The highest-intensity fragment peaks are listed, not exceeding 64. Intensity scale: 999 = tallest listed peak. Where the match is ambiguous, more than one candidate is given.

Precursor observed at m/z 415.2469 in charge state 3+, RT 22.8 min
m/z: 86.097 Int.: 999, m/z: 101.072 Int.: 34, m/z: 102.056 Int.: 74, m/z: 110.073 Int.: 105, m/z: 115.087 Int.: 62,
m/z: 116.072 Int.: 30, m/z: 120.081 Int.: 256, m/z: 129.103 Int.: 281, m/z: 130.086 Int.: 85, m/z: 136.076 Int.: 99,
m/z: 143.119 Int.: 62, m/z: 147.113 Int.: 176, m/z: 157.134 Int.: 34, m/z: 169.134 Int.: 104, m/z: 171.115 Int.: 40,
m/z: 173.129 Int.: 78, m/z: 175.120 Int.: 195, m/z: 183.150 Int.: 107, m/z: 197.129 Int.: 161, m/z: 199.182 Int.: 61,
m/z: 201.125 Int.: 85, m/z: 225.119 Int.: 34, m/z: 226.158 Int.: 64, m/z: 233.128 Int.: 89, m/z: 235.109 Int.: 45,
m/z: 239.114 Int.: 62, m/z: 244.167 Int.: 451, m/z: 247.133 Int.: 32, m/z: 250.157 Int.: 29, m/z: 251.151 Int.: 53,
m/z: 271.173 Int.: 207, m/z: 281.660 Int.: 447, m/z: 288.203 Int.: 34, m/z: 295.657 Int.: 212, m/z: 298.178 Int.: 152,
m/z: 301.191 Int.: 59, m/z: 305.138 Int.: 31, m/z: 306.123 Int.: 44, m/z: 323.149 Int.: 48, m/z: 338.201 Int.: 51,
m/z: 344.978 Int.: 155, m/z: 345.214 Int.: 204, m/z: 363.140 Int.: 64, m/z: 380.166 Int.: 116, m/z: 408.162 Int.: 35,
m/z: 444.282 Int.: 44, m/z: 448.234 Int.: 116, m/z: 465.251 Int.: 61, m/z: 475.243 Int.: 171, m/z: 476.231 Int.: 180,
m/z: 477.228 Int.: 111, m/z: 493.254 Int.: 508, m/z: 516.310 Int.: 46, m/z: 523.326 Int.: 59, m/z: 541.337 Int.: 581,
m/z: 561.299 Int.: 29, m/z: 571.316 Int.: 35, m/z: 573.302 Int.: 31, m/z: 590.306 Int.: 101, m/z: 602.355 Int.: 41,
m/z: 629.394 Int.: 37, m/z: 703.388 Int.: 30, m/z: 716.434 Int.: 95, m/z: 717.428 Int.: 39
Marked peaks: 147.11 (y1), 244.17 (y2), 345.21 (y3), 444.28 (y4), 541.34 (y5), 271.17 (y5(2+)), 323.15 (b2), 380.17 (b3), 493.25 (b4), 247.13 (b4(2+)), 590.31 (b5), 295.66 (b5(2+)), 703.39 (b6), 129.10 (y1-H2O), 130.09 (y1-NH3), 226.16 (y2-H2O), 523.33 (y5-H2O), 305.14 (b2-H2O), 306.12 (b2-NH3), 363.14 (b3-NH3), 475.24 (b4-H2O), 476.23 (b4-NH3), 143.12 (GI-CO internal), 169.13 (PV-CO internal), 171.12 (GI internal), 173.13 (VT-CO internal), 197.13 (PV internal), 201.13 (VT internal), 298.18 (PVT internal), 86.10 (immonium L/I), 101.07 (immonium Q), 110.07 (immonium H)
Putative peptide: [Carbamidomethyl]-QHGIPIPVTPK (confidence 45%); alternatively QH[Carbamidomethyl]GIPIPVTPK (confidence 30%)
The peaks do not settle the modification site.

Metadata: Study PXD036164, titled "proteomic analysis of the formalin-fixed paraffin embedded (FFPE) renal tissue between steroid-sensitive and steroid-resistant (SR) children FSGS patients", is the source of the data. The sample originates from Homo sapiens. Sample details: material: kidney biopsy, formalin-fixed paraffin-embedded; clinical group: focal segmental glomerulosclerosis (children). Digestion was done with trypsin. Run on Q Exactive HF, fragmented with HCD.